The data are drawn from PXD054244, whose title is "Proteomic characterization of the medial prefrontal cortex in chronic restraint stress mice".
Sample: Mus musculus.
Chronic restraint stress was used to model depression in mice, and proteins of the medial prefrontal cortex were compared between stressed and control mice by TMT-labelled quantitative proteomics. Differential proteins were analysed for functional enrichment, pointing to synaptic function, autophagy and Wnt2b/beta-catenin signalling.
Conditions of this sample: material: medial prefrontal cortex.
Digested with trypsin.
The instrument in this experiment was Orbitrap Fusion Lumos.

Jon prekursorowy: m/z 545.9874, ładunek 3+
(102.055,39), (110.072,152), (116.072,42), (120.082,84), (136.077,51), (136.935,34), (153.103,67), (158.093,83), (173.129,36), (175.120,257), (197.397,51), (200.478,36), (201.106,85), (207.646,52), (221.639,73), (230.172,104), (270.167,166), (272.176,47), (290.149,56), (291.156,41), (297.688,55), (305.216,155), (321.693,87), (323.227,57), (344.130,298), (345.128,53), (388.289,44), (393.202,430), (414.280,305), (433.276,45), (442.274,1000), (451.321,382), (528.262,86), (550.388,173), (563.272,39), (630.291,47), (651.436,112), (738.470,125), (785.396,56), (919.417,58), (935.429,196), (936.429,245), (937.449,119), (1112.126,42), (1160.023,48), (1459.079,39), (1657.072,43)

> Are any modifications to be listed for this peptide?
Yes - a TMTpro tag on the N-terminus and a TMTpro tag on K9.

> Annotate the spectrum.
451.321 = y1, 550.388 = y2, 651.436 = y3, 738.470 = y4, 442.274 = b1, 221.639 = b1++, 270.167 = b2++, 785.396 = b4, 393.202 = b4++, 414.280 = a1, 344.130 = int(PMD), 110.072 = imm. H, 305.216 = tag ion

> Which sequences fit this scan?
[TMTpro]-HPMDLSTVK[TMTpro] (99%)

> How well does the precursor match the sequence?
The m/z calculates to 545.9843, so the error is +5.7 ppm.

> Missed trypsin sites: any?
There are none.

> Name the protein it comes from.
Bromodomain-containing protein 2 (Brd2, Q7JJ13), residues 391 to 399 (shared; other genes: 1).